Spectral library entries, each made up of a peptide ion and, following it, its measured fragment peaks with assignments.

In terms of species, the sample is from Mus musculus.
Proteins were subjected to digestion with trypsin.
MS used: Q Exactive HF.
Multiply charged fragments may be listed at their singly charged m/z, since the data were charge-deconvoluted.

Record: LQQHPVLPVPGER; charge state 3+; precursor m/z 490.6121
147.113/5
161.074/6
167.082/8
169.133/13 (internal PV-CO)
173.128/4
175.119/9 (y1)
197.129/7 (internal PV)
201.124/5
229.621/15 (y4(2+))
233.095/4
242.150/6 (b2)
249.098/4
260.197/5
361.183/9 (y3)
441.209/10 (y4-NH3)
458.236/100 (y4)
473.259/4
479.273/4 (a4)
504.322/4
507.268/10 (b4)
557.304/6 (y5)
590.314/13
604.323/4 (b5)
606.333/6 (y11-NH3(2+))
654.356/44 (y6)
675.393/17 (a6)
703.390/30 (b6)
719.413/12
728.468/5
767.443/5 (y7)
772.446/4
788.480/5 (a7)
790.430/5
791.434/10
800.442/10
816.473/40 (b7)
907.472/4
913.527/8 (b8)
963.561/16 (y9)
1339.719/5 (y12-NH3)
Certainty: high, 99%

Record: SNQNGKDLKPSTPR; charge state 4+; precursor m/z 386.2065
147.113/2
157.061/5
175.120/4 (y1)
185.056/2 (b2-NH3)
201.124/3
202.082/2 (b2)
225.098/2
226.082/3
242.187/2 (internal LK)
255.146/3 (y2-NH3)
257.248/5
272.172/9 (y2)
300.665/4
355.071/2
356.691/5
373.220/2 (y3)
394.172/2
457.259/3 (y8(2+))
460.252/13 (y4)
468.575/2
470.747/2
479.922/2
513.280/2
525.242/2
526.225/2
539.295/3 (y5-H2O)
557.305/100 (y5)
639.313/2
640.270/2
685.400/3 (y6)
766.422/3
798.484/3 (y7)
825.458/3
914.511/3
1001.541/9
1098.627/2 (y10)
1156.581/3
1212.671/6 (y11)
1323.709/10 (y12-NH3)
1419.733/1
Certainty: high, 99%